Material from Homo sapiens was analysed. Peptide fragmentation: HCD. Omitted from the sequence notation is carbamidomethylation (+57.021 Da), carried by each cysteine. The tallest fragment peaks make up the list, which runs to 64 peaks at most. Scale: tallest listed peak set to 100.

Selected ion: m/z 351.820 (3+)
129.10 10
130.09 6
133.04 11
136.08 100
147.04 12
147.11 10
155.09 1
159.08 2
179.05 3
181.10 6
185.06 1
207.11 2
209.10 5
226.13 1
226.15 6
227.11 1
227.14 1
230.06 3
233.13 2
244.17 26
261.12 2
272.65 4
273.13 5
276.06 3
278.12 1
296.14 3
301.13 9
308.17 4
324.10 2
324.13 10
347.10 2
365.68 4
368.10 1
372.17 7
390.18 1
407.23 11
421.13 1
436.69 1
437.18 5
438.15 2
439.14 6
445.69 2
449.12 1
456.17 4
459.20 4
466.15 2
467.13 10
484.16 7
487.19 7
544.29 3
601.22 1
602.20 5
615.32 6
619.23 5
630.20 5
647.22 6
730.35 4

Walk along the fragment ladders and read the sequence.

Precursor record: m/z 351.820 | charge 3+ | neutral mass 1052.438 Da.

y ions in order from the C-terminus, measured from water plus a proton (19.018):
y1 147.11: +128.09 = K
y2 244.17: +97.06 = P
y3 407.23: +163.06 = Y
y4 544.29: +137.06 = H
y5 615.32: +71.03 = A
y6 730.35: +115.03 = maybe D
The last y ion falls 323.10 short of MH+, which corresponds to a gap, perhaps C(+57.02) + Y

b fragments, read from the N-terminus, starting with one proton (1.007):
b2 324.10: +323.09 = a gap, perhaps C(+57.02) + Y
b? 647.22: +323.12 = a gap, perhaps H + W
The whole peptide (MH+ - H2O) lies 388.21 above the last b ion, matching an unassigned stretch

From these steps alone: [323.09 Da][115.03 Da]AHYPK.

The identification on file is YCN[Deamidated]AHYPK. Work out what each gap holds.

Gap 323.09 -> YC[Carbamidomethyl] (323.094)
Gap 115.03 -> N[Deamidated] (115.027)
Peptide mass: 1052.439 Da (calculated).

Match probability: 0.99
Annotation: y1+ (147.11); y2+ (244.17); y3+ (407.23); y4+ (544.29); y4++ (272.65); y5+ (615.32); y5++ (308.17); y6+ (730.35); y6++ (365.68); y7++ (445.69); b2+ (324.10); b5+ (647.22); y1-H2O+ (129.10); y1-NH3+ (130.09); y2-H2O+ (226.15); y2-NH3+ (227.14); y7-NH3++ (437.18); b5-NH3+ (630.20); a5+ (619.23); int. AH (209.10); int. YP-CO (233.13); int. YP (261.12); int. HY-CO (273.13); int. CN[Deamidated] (276.06); int. HY (301.13); int. N[Deamidated]AH (324.13); int. CN[Deamidated]A (347.10); int. AHY (372.17); int. CN[Deamidated]AH (484.16); int. N[Deamidated]AHY (487.19); imm C(cam) (133.04); imm Y (136.08)